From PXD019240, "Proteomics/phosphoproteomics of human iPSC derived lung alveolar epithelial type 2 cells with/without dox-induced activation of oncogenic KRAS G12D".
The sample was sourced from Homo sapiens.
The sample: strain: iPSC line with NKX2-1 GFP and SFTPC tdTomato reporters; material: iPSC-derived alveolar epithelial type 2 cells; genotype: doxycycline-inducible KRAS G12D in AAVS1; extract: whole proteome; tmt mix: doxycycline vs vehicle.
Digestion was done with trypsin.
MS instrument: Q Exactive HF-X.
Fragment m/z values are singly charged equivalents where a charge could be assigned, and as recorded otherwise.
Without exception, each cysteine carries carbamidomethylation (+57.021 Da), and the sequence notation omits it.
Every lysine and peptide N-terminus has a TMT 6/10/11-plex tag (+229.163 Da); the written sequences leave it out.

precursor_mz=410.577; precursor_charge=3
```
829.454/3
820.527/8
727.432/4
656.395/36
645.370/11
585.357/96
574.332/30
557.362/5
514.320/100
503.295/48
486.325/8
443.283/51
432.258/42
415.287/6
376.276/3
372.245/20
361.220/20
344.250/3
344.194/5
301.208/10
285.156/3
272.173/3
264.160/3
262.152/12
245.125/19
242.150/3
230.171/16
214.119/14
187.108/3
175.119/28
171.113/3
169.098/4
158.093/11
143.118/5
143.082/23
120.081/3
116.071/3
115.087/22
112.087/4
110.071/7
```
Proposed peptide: AAAAAAAAAVSR (prob. 99%)
Chemical formula: C49[13C]4H93N16[15N]O16
Share of listed intensity explained: 95%
Bond coverage: 11 of 11
Source protein: E3 ubiquitin-protein ligase ZFP91 (ZFP91, Q96JP5)
Protein positions: 59-70
Organism: Homo sapiens
Observed mass: 1228.709 Da
Residues whose order the peaks leave open: none
Ion assignments: y1 (175.12); y2 (262.15); y3 (361.22); y4 (432.26); y5 (503.30); y6 (574.33); y7 (645.37); b1 (301.21); b2 (372.25); b3 (443.28); b4 (514.32); b5 (585.36); b6 (656.40); b7 (727.43); y1-17 (158.09); y2-17 (245.13); y3-17 (344.19); a2 (344.25); a3 (415.29); a4 (486.33); a5 (557.36); internal AA-28 (115.09); internal AA (143.08); internal AV-28 (143.12); internal VS-18 (169.10); internal AV (171.11); internal VS (187.11); internal AAA (214.12); internal AAV (242.15); internal AAAA (285.16); immonium R-17 (112.09); cleaved tag (230.17)